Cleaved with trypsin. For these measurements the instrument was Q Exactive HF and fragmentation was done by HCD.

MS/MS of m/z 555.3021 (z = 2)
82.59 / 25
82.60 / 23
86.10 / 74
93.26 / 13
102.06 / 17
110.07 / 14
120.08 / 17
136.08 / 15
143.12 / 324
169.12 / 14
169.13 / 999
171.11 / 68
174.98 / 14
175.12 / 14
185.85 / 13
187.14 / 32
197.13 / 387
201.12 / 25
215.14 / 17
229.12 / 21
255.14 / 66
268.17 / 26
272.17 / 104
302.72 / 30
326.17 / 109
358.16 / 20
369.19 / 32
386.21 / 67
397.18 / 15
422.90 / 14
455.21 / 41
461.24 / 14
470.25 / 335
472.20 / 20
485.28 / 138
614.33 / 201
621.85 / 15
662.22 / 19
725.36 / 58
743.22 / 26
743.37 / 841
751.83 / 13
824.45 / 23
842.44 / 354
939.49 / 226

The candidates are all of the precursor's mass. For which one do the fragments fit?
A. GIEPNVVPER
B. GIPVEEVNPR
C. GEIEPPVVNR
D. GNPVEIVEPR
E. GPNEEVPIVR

GIPVEEVNPR, choice B. Matched fragment ions of the b and y series: 4 for A, 11 for B, 1 for C, 2 for D and 1 for E.

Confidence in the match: confident, 99%
Fragment matches: 86.10 immonium L/I, 102.06 immonium E, 143.12 a2, 169.13 int. PV-CO, 171.11 b2, 175.12 y1, 197.13 int. PV, 201.12 int. VE-CO, 229.12 int. VE, 255.14 y2-NH3, 268.17 b3, 272.17 y2, 326.17 int. PVE, 358.16 int. VEE, 369.19 y3-NH3, 386.21 y3, 455.21 int. PVEE, 470.25 y8^2+, 472.20 int. EEVN, 485.28 y4, 614.33 y5, 725.36 y6-H2O, 743.37 y6, 842.44 y7, 939.49 y8